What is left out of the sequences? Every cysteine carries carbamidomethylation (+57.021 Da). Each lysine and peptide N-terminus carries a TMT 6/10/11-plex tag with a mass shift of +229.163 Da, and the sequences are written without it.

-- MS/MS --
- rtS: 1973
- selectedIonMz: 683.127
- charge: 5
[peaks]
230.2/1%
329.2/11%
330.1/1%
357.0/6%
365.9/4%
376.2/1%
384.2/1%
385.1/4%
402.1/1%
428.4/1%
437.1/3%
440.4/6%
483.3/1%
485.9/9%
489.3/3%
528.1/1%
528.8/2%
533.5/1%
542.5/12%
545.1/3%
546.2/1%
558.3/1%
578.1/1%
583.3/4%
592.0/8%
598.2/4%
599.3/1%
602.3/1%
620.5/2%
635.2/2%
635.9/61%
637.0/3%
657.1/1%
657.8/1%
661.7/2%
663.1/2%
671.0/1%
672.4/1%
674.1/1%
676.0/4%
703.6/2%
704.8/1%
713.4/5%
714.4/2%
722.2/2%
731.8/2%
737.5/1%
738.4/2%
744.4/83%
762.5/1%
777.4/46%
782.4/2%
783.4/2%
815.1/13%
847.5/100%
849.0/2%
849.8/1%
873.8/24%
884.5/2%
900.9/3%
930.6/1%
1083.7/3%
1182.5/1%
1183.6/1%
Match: VPGDDCPLVWGQCSHCFHMHCILK 99%
Modifications: only the fixed ones
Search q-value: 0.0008
From protein: Anaphase-promoting complex subunit 11 (ANAPC11, Q9NYG5)
Position in protein: 39-62
Protein's organism: Homo sapiens
Observed mass: 3410.599 Da
Stretches of unproven order: P2-D4, W10-Q12, C13-S14, H15-I22, L23-K24
Marked peaks: 329.2 -> b1, 485.9 -> b7++, 489.3 -> y2, 542.5 -> b8++, 592.0 -> b9++, 598.2 -> b4, 599.3 -> b4 13C, 713.4 -> b5, 714.4 -> b5 13C, 744.4 -> y4-H2O or y15+++, 777.4 -> b12++, 815.1 -> y17+++, 847.5 -> y18+++, 900.9 -> b14++, 1083.7 -> b8

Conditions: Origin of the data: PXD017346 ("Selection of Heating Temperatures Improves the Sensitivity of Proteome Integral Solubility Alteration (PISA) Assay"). Species: Homo sapiens. Recorded for this sample: material: cell line lysate. Cleavage enzyme: trypsin. Measured on Orbitrap Fusion (CID). Fragment masses are of low resolution, good to about 0.5 m/z.